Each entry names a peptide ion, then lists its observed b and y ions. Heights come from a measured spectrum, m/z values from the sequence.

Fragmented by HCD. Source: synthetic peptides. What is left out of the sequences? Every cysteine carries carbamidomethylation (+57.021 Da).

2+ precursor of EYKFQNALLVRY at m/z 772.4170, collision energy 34
293.113;0.060 <b2>
338.182;0.190 <y2>
421.208;0.060 <b3>
437.251;0.130 <y3>
568.277;0.180 <b4>
626.364;0.320 <y10++>
663.419;0.210 <y5>
681.880;0.050 <b11++>
696.335;0.030 <b5>
707.896;0.040 <y11++>
734.456;0.290 <y6>
848.499;0.530 <y7>
976.557;0.770 <y8>
1107.583;0.020 <b9>
1123.626;1.000 <y9>
1251.721;0.130 <y10>

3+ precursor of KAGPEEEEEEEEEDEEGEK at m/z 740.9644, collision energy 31
147.113;0.270 <y1>
200.139;0.090 <b2>
257.161;0.070 <b3>
276.155;0.070 <y2>
333.177;0.690 <y3>
354.214;0.030 <b4>
435.696;0.030 <b8++>
462.219;0.430 <y4>
483.256;0.260 <b5>
500.217;0.060 <b9++>
564.738;0.120 <b10++>
591.262;0.370 <y5>
612.299;0.360 <b6>
693.781;0.030 <b12++>
706.289;0.810 <y6>
741.341;1.000 <b7>
835.332;0.950 <y7>
870.384;0.620 <b8>
964.374;0.950 <y8>
999.427;0.820 <b9>
1093.417;0.570 <y9>
1128.469;0.430 <b10>
1222.459;0.240 <y10>
1257.512;0.220 <b11>
1351.502;0.040 <y11>
1386.554;0.080 <b12>

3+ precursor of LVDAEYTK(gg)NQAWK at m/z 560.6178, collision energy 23
147.113;0.050 <y1>
213.160;0.180 <b2>
328.187;0.020 <b3>
333.192;0.050 <y2>
404.229;0.030 <y3>
495.262;0.020 <y7++>
528.266;0.010 <b5>
532.288;0.030 <y4>
576.793;0.070 <y8++>
641.315;0.060 <y9++>
646.331;0.070 <y5>
676.833;0.090 <y10++>
734.347;1.000 <y11++>
783.881;0.320 <y12++>
888.469;0.040 <y6>
989.516;0.050 <y7>
1152.580;0.030 <y8>

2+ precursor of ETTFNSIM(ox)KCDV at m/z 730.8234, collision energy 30
118.086;0.161 <y1>
231.098;0.287 <b2>
233.113;0.483 <y2>
332.145;0.253 <b3>
393.144;0.448 <y3>
521.239;0.885 <y4>
668.274;1.000 <y5>
672.284;0.172 <b11++>
781.358;0.391 <y6>
868.390;0.816 <y7>
982.433;0.965 <y8>
1129.502;0.299 <y9>
1230.549;0.287 <y10>

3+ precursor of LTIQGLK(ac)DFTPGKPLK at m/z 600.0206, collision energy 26
147.113;0.150 <y1>
215.139;0.460 <b2>
320.213;0.230 <y6++>
328.223;0.050 <b3>
357.250;0.230 <y3>
456.282;0.050 <b4>
586.837;0.080 <y10++>
639.419;0.840 <y6>
671.890;1.000 <y12++>
735.919;0.470 <y13++>
740.466;0.080 <y7>
792.461;0.990 <y14++>
842.985;0.380 <y15++>
887.535;0.060 <y8>
911.520;0.060 <b8>
1002.562;0.160 <y9>

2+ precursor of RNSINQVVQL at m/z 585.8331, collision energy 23
132.102;0.020 <y1>
260.160;0.420 <y2>
357.188;0.120 <b6++>
359.229;0.140 <y3>
406.722;0.430 <b7++>
456.257;0.340 <b8++>
458.297;0.020 <y4>
471.267;0.060 <b4>
520.286;0.170 <b9++>
700.399;0.010 <y6>
713.369;0.220 <b6>
812.437;0.620 <b7>
911.506;1.000 <b8>
1039.564;0.060 <b9>

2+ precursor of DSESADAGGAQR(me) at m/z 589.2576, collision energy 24
203.066;0.080 <b2>
332.109;0.270 <b3>
419.141;0.280 <b4>
445.252;0.150 <y4>
490.178;0.080 <b5>
502.273;0.840 <y5>
573.310;0.410 <y6>
605.205;0.120 <b6>
688.337;1.000 <y7>
759.374;0.530 <y8>
846.406;0.750 <y9>

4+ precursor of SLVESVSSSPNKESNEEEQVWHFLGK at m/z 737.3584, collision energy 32
147.113;0.070 <y1>
159.113;0.150 <y3++>
201.123;1.000 <b2>
204.134;0.190 <y2>
300.192;0.150 <b3>
317.218;0.110 <y3>
394.216;0.020 <y6++>
429.234;0.050 <b4>
443.750;0.020 <y7++>
464.287;0.180 <y4>
507.780;0.030 <y8++>
516.266;0.030 <b5>
572.301;0.040 <y9++>
601.346;0.180 <y5>
636.822;0.020 <y10++>
691.001;0.030 <y17+++>
701.344;0.020 <y11++>
720.012;0.040 <y18+++>
749.022;0.020 <y19+++>
758.365;0.020 <y12++>
778.033;0.100 <y20+++>
787.425;0.300 <y6>
801.881;0.020 <y13++>
811.056;0.060 <y21+++>
840.066;0.170 <y22+++>
866.402;0.040 <y14++>
877.405;0.100 <b23+++>
883.081;0.110 <y23+++>
886.493;0.110 <y7>
916.103;0.110 <y24+++>
930.450;0.030 <y15++>
987.471;0.030 <y16++>
1014.552;0.080 <y8>
1035.998;0.170 <y17++>
1079.514;0.070 <y18++>
1080.501;0.050 <b20++>
1123.030;0.080 <y19++>
1143.595;0.070 <y9>
1166.546;0.210 <y20++>
1216.080;0.030 <y21++>
1259.596;0.080 <y22++>
1272.637;0.060 <y10>
1602.755;0.020 <y13>

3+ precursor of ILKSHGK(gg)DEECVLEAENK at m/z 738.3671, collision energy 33
147.113;0.150 <y1>
227.175;0.180 <b2>
261.156;0.680 <y2>
390.198;0.200 <y3>
442.302;0.110 <b4>
461.235;0.590 <y4>
497.277;0.070 <b8++>
561.799;0.080 <b9++>
579.361;0.130 <b5>
590.278;0.560 <y5>
626.320;0.180 <b10++>
703.362;1.000 <y6>
706.335;0.220 <b11++>
755.870;0.270 <b12++>
802.430;0.410 <y7>
812.412;0.110 <b13++>
876.933;0.070 <b14++>
886.399;0.190 <y14++>
929.915;0.220 <y15++>
962.461;0.360 <y8>
993.548;0.070 <b8>
993.963;0.340 <y16++>
1050.505;0.250 <y17++>
1091.504;0.150 <y9>
1220.546;0.080 <y10>
1251.633;0.090 <b10>
1335.573;0.140 <y11>

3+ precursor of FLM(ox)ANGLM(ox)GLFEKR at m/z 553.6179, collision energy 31
175.119;0.259 <y1>
261.160;0.420 <b2>
290.166;0.037 <y4++>
303.214;0.420 <y2>
408.195;0.074 <b3>
432.257;0.086 <y3>
448.737;0.198 <y7++>
505.279;0.074 <y8++>
533.789;0.074 <y9++>
579.325;0.481 <y4>
590.811;0.247 <y10++>
626.329;0.580 <y11++>
650.297;0.161 <b6>
692.409;0.111 <y5>
699.847;1.000 <y12++>
749.430;0.481 <y6>
756.389;0.173 <y13++>
896.466;0.235 <y7>

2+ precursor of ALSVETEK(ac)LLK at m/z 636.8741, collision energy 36
147.113;0.270 <y1>
185.128;1.000 <b2>
260.197;0.230 <y2>
272.160;0.390 <b3>
371.229;0.020 <b4>
373.281;0.300 <y3>
500.271;0.010 <b5>
543.386;0.360 <y4>
601.319;0.010 <b6>
672.429;0.160 <y5>
773.477;0.500 <y6>
902.519;0.770 <y7>
1001.588;0.210 <y8>
1088.620;0.540 <y9>